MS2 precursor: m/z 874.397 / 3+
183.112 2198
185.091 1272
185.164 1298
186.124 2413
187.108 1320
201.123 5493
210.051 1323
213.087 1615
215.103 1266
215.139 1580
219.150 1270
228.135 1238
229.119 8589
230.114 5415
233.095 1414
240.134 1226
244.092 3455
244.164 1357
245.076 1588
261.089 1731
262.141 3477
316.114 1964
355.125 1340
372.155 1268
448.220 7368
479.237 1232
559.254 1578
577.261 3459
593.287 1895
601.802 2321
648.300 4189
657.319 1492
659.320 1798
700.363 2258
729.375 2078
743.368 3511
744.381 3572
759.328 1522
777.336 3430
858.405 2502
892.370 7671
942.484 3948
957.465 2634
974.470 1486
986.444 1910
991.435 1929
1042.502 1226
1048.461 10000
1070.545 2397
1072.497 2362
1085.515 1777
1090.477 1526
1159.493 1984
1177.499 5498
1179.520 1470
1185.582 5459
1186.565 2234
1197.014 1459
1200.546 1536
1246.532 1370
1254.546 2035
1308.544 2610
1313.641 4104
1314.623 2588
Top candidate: IDVDTRLEQDQMEGVDEAEWDK (confidence 0.99)
Calculated monoisotopic mass: 2620.1599 Da; Matched intensity: 62%; Bond coverage: 16 of 21; Source protein: Coronin-7 (pod-1, K8F7Z0); Residues: 1080-1101; Precursor neutral mass: 2620.169 Da; Residues the ladder does not order: V3-R6, L7-E8, D21-K22
Annotation: 1048.461 (y9) | 229.119 (b2) | 892.370 (y7) | 448.220 (y3) | 1177.499 (y10) | 201.123 (a2) | 1185.582 (b10) | 648.300 (y5) | 1313.641 (b11) | 942.484 (b8) | 262.141 (y2) | 577.261 (y4) | 244.092 (internal QD) | 777.336 (y6) | 1308.544 (y11) | 1070.545 (b9) | 700.363 (b6) | 1254.546 (y21++) | 1159.493 (y10-H2O) | 316.114 (internal DEA) | 991.435 (y8) | 593.287 (b10++) | 261.089 (internal ME) | 245.076 (internal DE) | 559.254 (y4-H2O) | 759.328 (y6-H2O) | 657.319 (b11++) | 233.095 (internal ME-CO) | 187.108 (internal DV-CO) | 372.155 (internal QDQ) | 215.103 (internal DV)

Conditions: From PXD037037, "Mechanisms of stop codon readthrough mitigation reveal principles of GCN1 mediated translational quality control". Species listed for the study: Caenorhabditis elegans and Homo sapiens. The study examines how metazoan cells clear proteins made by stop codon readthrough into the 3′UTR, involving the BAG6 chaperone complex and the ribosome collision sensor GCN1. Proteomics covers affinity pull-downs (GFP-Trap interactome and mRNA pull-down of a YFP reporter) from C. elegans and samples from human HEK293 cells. The digesting enzyme was trypsin. Recorded with HCD fragmentation (instrument: Q Exactive HF).